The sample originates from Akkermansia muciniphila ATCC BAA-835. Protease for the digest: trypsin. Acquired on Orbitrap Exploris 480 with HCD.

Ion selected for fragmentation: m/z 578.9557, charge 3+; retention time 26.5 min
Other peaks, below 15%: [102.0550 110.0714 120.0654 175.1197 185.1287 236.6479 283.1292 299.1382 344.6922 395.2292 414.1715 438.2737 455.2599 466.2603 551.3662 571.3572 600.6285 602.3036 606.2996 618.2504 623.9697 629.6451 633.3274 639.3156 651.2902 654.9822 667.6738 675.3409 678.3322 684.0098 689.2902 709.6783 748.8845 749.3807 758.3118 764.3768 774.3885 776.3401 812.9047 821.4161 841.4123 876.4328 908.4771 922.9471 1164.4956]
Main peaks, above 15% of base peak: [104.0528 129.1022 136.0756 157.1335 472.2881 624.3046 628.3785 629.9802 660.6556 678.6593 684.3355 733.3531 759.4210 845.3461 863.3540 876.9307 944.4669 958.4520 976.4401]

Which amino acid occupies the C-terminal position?
Arginine, written R.

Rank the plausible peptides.
KQCEEASSIMGVPSLR (firm)

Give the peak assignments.
102.0550: Imm-E | 104.0528: Imm-M | 175.1197: y_1 | 236.6479: y_4++ | 455.2599: y_4-NH3 | 472.2881: y_4 | 571.3572: y_5 | 618.2504: b_5 | 628.3785: y_6 | 689.2902: b_6 | 758.3118: b_7-H2O | 759.4210: y_7 | 845.3461: b_8-H2O | 863.3540: b_8 | 976.4401: b_9 | 1164.4956: b_11